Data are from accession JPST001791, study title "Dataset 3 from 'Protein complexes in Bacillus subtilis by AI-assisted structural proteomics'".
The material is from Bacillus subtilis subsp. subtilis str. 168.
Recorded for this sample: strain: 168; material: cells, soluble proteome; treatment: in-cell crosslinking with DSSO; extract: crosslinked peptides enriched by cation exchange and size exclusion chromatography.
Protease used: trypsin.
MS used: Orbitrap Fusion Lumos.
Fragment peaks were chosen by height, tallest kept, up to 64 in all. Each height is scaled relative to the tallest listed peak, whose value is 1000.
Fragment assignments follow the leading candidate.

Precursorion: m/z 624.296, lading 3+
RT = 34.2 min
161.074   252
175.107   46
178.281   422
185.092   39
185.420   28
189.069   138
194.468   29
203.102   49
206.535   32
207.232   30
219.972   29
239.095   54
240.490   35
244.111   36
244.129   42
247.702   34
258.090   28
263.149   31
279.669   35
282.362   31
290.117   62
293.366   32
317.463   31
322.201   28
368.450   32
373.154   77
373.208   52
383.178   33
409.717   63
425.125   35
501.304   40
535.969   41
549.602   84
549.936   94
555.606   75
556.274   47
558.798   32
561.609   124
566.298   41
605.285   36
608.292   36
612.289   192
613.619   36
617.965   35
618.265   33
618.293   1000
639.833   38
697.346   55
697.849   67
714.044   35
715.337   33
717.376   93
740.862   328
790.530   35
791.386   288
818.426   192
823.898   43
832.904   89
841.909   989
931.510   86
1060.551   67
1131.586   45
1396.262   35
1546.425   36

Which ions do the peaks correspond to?
a2 = 161.074, int. TT-CO = 175.107, int. TT-H2O = 185.092, b2 = 189.069, int. TT = 203.102, int. DK = 244.129, b3 = 290.117, b4-H2O = 373.154, y3 = 373.208, y7^2+ = 409.717, y4 = 501.304, y15^3+ = 561.609, y10^2+ = 566.298, y16^3+ = 605.285, precursor-H2O^3+ = 618.293, y11^2+ = 639.833, y12^2+ = 697.346, y12^2+ isotope = 697.849, y6 = 717.376, y13^2+ = 740.862, y14^2+ = 791.386, y7 = 818.426, y15-H2O^2+ = 832.904, y15^2+ = 841.909, y8 = 931.510, y9 = 1060.551, y10 = 1131.586

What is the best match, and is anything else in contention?
GMTTSDFAEITTDKPEK
Est. probability: 99%